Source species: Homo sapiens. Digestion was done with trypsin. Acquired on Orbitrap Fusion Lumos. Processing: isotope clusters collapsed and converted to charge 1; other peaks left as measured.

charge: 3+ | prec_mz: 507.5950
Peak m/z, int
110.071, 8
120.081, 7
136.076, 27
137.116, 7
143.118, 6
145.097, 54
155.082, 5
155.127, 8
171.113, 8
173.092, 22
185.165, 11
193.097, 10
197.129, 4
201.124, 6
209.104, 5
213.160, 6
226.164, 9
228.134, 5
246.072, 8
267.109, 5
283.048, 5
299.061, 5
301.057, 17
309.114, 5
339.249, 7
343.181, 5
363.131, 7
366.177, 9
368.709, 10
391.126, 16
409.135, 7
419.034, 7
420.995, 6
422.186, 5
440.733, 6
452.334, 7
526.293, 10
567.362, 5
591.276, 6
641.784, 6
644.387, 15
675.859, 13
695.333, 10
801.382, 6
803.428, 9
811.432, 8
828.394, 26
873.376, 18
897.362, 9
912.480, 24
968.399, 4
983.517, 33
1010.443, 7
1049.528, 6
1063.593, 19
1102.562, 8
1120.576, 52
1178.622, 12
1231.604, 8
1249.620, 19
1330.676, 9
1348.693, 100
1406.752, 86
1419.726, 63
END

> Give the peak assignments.
110.071 → Imm-H
137.116 → y(1)-H2O
143.118 → int. AV-CO
145.097 → a(2)
155.082 → b(2)-H2O
155.127 → y(1)
171.113 → int. AV
173.092 → b(2)
209.104 → int. HA
226.164 → y(2)
267.109 → int. EH
339.249 → y(3)
366.177 → int. VEH
452.334 → y(4)
567.362 → y(5)
811.432 → y(7)
912.480 → y(8)
983.517 → y(9)
1102.562 → y(10)-H2O
1120.576 → y(10)
1231.604 → y(11)-H2O
1249.620 → y(11)
1330.676 → y(12)-H2O
1348.693 → y(12)
1419.726 → y(13)

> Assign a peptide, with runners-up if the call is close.
1. TAVEHATDEDILAK[Label:13C(6)15N(2)]	secure

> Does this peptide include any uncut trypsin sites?
No.

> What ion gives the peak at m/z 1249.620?
m/z 1249.620 represents y(11), namely the last 11 residues (EHATDEDILAK), charge 1+.

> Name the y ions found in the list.
y1, y2, y3, y4, y5, y7, y8, y9, y10, y11, y12 and y13.

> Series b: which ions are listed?
b2.